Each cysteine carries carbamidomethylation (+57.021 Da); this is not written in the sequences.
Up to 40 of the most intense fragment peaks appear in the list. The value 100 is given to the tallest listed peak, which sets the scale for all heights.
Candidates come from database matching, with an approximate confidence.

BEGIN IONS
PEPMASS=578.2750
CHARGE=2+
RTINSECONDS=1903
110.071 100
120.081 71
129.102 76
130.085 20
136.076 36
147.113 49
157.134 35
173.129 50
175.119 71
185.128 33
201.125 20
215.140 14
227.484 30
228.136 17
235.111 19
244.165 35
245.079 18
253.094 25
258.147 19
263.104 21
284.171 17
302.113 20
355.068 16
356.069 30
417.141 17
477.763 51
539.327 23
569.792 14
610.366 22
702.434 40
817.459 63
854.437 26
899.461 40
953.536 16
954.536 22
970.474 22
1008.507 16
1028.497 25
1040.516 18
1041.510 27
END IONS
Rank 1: GN[Ammonia-loss]FDEALAAHK
Certainty: more likely than not
Observed mass: 1154.535 Da
Peaks accounted for: 110.071 H immonium, 120.081 F immonium, 129.102 y1-H2O+, 130.085 y1-NH3+, 147.113 y1+, 284.171 y2+, 302.113 b3+, 417.141 b4+, 539.327 y5+, 610.366 y6+, 854.437 y8+

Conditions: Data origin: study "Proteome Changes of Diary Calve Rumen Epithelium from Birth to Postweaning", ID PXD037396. Source species: Bos taurus. The sample: strain: Holstein; material: rumen epithelium. Proteins were digested with trypsin. Fragmentation by HCD; spectra measured on Q Exactive HF.